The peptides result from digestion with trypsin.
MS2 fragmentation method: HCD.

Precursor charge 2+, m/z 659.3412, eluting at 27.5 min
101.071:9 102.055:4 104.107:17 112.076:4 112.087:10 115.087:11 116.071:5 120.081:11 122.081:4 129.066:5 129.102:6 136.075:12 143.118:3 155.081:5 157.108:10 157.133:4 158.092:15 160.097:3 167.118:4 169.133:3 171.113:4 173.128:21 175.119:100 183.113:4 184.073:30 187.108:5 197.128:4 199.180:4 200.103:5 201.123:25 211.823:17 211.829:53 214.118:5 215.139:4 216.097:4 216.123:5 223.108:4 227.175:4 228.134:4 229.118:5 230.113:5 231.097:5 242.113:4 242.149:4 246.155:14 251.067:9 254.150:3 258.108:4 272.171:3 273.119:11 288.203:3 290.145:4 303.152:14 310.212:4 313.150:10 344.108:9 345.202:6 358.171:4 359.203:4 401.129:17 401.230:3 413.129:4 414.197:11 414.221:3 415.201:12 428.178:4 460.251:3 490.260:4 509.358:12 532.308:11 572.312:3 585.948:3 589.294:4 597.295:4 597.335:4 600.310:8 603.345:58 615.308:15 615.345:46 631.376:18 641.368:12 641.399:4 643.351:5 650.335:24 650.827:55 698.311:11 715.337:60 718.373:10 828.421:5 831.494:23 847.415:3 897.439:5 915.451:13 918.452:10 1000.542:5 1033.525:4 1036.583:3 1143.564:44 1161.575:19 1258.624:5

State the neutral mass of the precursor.
The neutral mass is 1316.668 Da, from (m/z − 1.00728) × 2.

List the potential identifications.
{"RGSVAEDISIN[Deamidated]R": "secure, 99%"}

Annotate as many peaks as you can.
y1 = 175.119, b7 = 715.337, y5 = 603.345, precursor-NH3(2+) = 650.827, b11 = 1143.564, int IS = 201.123, precursor-H2O(2+) = 650.335, int IS-CO = 173.128, y11 = 1161.575, y1-NH3 = 158.092, b9 = 915.451, y2-NH3 = 273.119, b7-NH3 = 698.311, imm. R-NH3 = 112.087, y6 = 718.373, y8 = 918.452, y1-H2O = 157.108, b6 = 600.310, int DI = 229.118, int SV = 187.108, b9-H2O = 897.439, b8 = 828.421, int VA = 171.113, imm. E = 102.055, y4 = 490.260, y2 = 290.145, b7(2+) = 358.171, int IS-H2O = 183.113, int VA-CO = 143.118, y7 = 847.415, a6 = 572.312